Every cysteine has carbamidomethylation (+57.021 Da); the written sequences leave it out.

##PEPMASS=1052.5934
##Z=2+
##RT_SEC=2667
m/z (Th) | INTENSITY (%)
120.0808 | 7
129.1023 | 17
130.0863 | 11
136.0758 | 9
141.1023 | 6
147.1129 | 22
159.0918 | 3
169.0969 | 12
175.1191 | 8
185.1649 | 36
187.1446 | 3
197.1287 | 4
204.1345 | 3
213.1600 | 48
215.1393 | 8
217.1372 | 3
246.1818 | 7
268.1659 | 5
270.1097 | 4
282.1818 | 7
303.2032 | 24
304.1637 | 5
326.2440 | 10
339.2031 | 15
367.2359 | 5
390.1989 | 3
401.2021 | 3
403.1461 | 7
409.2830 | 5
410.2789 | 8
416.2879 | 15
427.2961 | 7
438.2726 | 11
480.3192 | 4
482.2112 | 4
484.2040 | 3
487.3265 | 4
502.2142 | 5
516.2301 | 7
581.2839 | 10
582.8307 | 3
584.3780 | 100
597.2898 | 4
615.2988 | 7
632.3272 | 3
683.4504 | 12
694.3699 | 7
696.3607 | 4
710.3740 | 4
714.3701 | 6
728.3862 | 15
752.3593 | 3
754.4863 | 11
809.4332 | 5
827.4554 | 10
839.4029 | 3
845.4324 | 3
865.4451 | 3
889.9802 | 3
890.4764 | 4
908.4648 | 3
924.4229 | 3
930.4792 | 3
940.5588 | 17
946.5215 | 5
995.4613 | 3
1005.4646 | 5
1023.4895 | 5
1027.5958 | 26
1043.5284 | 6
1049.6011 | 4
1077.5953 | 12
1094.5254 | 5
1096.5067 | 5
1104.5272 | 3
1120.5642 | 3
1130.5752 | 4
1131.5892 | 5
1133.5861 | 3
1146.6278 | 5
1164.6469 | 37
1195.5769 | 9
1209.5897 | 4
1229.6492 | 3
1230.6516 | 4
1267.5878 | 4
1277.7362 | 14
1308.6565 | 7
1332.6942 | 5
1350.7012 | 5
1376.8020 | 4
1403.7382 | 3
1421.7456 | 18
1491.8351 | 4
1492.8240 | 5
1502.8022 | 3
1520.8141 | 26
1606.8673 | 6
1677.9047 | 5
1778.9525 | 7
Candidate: VIITADDVLHSWAVPALGVK
How sure: 99%
Precursor error: -0.3 ppm
Explained intensity: 76%
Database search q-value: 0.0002
Measured neutral mass: 2103.172 Da
Stretches of unproven order: V1-I2
Peak labels: [(129.1023, "y1-H2O"), (130.0863, "y1-NH3"), (141.1023, "internal PA-CO"), (147.1129, "y1"), (159.0918, "imm. W"), (169.0969, "internal PA"), (185.1649, "a2"), (187.1446, "internal IT-CO"), (197.1287, "internal VP"), (213.1600, "b2"), (215.1393, "internal IT"), (246.1818, "y2"), (268.1659, "internal AVP"), (282.1818, "internal PAL"), (303.2032, "y3"), (326.2440, "b3"), (339.2031, "internal AVPA"), (401.2021, "internal ITAD"), (403.1461, "internal TADD"), (409.2830, "b4-H2O"), (416.2879, "y4"), (427.2961, "b4"), (438.2726, "internal PALGV"), (480.3192, "b5-H2O"), (487.3265, "y5"), (582.8307, "y11^2+"), (584.3780, "y6"), (683.4504, "y7"), (710.3740, "b7-H2O"), (728.3862, "b7"), (754.4863, "y8"), (809.4332, "b15^2+"), (827.4554, "b8"), (889.9802, "y17^2+"), (890.4764, "y17^2+ isotope"), (940.5588, "y9"), (946.5215, "y18^2+"), (1027.5958, "y10"), (1049.6011, "a10"), (1077.5953, "b10"), (1146.6278, "b11-H2O"), (1164.6469, "b11"), (1277.7362, "y12"), (1332.6942, "b12-H2O"), (1350.7012, "b12"), (1376.8020, "y13"), (1403.7382, "b13-H2O"), (1421.7456, "b13"), (1491.8351, "y14"), (1492.8240, "a14"), (1502.8022, "b14-H2O"), (1520.8141, "b14"), (1606.8673, "y15"), (1677.9047, "y16"), (1778.9525, "y17")]

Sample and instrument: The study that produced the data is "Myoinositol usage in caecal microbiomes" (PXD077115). The sample was sourced from Gallus gallus. Sample conditions: material: enrichment culture cell pellet from caecal digesta; treatment: 13C-labelled myo-inositol, 1 mM; dose: 1 mM; time: 8 hour incubation; medium: anaerobic minimal medium, 39 °C. Digestion was done with trypsin. Acquired on Q Exactive HF with HCD.